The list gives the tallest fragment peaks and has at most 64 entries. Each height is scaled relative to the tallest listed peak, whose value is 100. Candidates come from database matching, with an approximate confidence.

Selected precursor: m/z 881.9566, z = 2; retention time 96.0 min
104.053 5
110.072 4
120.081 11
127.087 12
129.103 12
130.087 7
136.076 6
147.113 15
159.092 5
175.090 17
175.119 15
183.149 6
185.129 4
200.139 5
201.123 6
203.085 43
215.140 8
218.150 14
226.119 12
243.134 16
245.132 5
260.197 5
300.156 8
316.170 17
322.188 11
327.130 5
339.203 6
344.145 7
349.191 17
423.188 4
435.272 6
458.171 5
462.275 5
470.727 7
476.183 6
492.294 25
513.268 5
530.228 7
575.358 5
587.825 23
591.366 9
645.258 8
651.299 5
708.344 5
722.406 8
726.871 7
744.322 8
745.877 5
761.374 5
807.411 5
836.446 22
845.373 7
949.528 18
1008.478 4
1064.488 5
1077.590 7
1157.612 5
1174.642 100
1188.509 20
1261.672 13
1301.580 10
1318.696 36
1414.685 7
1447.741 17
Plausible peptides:
* AMLEGSPQLNMVGLFR (very strong, 99%)
Modified residues: none
Formula: C77H127N21O22S2
Theoretical neutral mass: 1761.8906 Da
Explained intensity: 63%
Backbone bonds with an ion: 14 of 15
Neutral mass: 1761.899 Da
Order taken from the database: A1-M2
Peak annotations:
104.053 immonium M
120.081 immonium F
175.090 a(2)
175.119 y(1)
203.085 b(2)
215.140 int LE-CO
226.119 int PQ
243.134 int LE
245.132 int ML
300.156 int LEG
316.170 b(3)
322.188 y(2)
339.203 int PQL
435.272 y(3)
492.294 y(4)
587.825 y(10)^2
591.366 y(5)
722.406 y(6)
836.446 y(7)
949.528 y(8)
1077.590 y(9)
1157.612 y(10)-NH3
1174.642 y(10)
1261.672 y(11)
1318.696 y(12)
1447.741 y(13)

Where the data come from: Biological source: Homo sapiens. Recorded for this sample: material: bladder tissue; method: LC-MS/MS, Q Exactive HF. The spectra were recorded with HCD fragmentation.